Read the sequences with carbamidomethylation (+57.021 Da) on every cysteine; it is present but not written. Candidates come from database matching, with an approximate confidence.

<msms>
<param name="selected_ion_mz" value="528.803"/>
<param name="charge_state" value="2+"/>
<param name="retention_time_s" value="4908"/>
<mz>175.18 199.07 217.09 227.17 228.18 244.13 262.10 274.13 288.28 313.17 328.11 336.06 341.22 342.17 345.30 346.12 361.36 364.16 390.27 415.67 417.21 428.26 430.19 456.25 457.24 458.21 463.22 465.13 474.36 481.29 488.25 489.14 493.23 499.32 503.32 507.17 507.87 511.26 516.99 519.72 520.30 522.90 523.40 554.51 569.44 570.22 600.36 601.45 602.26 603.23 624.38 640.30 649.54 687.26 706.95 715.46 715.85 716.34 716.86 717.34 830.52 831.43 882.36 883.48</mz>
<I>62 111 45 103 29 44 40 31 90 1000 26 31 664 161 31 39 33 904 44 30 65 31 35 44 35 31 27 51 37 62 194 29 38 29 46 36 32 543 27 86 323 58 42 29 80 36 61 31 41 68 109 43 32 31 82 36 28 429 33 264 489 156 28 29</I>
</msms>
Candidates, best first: {"LLNDLAELR": "99%"}
Mods: none
Explained intensity: 49%
Cleavages seen: 7 of 8
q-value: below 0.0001
Protein match: ubiquitinyl hydrolase 1 (AB1Y20_007714, A0AB34IVU8)
Neutral mass: 1055.591 Da
What each peak is:
313.17: a3
341.22: b3
830.52: y7
716.34: y6
488.25: y4
831.43: y7 M+1
199.07: a2
227.17: b2
288.28: y2
519.72: prec-18^2
569.44: b5
417.21: y3
175.18: y1
456.25: b4
640.30: b6
489.14: y4 M+1
882.36: b8

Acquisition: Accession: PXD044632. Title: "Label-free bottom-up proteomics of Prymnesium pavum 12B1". Sample from Prymnesium parvum. Sample conditions: strain: 12B1; material: lyophilized cell pellet; extract: tryptic peptides (urea/SDS lysate). Proteins were proteolysed with trypsin. Which instrument and fragmentation? Orbitrap Fusion and CID. Low-resolution MS/MS; allow 0.5 m/z on fragment masses.